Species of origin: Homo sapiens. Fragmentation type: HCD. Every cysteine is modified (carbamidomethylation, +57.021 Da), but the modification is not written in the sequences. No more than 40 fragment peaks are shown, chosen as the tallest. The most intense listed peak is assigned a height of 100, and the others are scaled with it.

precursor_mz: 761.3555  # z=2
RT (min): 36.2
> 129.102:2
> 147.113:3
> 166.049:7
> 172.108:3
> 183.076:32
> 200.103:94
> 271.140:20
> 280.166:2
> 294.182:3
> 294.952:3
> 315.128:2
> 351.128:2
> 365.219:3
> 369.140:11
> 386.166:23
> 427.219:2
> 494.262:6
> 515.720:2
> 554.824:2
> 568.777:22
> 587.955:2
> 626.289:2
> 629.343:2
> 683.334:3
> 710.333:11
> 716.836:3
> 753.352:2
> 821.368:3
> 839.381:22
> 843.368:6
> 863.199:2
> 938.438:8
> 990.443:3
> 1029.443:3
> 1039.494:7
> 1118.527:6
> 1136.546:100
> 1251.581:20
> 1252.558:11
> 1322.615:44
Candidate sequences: {"(+43.01)-RADPTVESEEAFK": "probable"}
PTMs: carbamylation on the N-terminus; Elemental formula: C64H100N18O25; Precursor mass error: -9.4 ppm; Explained intensity: 53%; Bond coverage: 11 of 12; Taxon: Homo sapiens; Measured neutral mass: 1520.696 Da; Residues the ladder does not order: S8-E9
Identified fragments: [(129.102, "y(1)-18"), (147.113, "y(1)"), (294.182, "y(2)"), (365.219, "y(3)"), (427.219, "internal PTVE"), (494.262, "y(4)"), (568.777, "y(10)^2+"), (626.289, "y(11)^2+"), (683.334, "b(6)"), (710.333, "y(6)"), (821.368, "y(7)-18"), (839.381, "y(7)"), (938.438, "y(8)"), (1039.494, "y(9)"), (1118.527, "y(10)-18"), (1136.546, "y(10)"), (1251.581, "y(11)"), (1322.615, "y(12)")]